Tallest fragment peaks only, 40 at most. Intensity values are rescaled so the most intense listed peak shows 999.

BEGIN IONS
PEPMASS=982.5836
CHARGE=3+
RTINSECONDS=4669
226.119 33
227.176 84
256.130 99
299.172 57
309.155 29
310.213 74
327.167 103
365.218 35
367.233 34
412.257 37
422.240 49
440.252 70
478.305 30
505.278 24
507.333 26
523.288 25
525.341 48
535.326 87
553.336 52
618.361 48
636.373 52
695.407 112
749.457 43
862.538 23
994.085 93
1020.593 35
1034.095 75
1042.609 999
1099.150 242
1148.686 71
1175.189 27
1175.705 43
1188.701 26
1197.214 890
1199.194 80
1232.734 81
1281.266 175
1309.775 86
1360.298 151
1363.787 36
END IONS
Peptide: IITGPAPVLPPAALR[+14.0157]TPTPAGPTIMPLIR
Certainty: 0.35
Assigned peaks:
ion	m/z
int. GPA	226.119
b2	227.176
int. TGP	256.130
b3-H2O	310.213
int. TGPA	327.167
int. PAPV	365.218
b4-H2O	367.233
int. PAPVL	478.305
a6	525.341
b6-H2O	535.326
b6	553.336
b8	749.457
b9	862.538
y19++	994.085
y20-NH3++	1034.095
y20++	1042.609
y21++	1099.150
y22++	1148.686
y23-NH3++	1188.701
y23++	1197.214
y24++	1232.734
y25++	1281.266
y26++	1309.775
y27++	1360.298
y13	1363.787

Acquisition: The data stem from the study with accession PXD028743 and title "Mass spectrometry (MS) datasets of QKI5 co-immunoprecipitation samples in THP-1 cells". Species of origin: Homo sapiens. Conditions of this sample: strain: THP-1; material: nuclear lysate; treatment: anti-QKI5 immunoprecipitation. The digest was prepared with trypsin. Fragmentation: HCD; instrument: Q Exactive.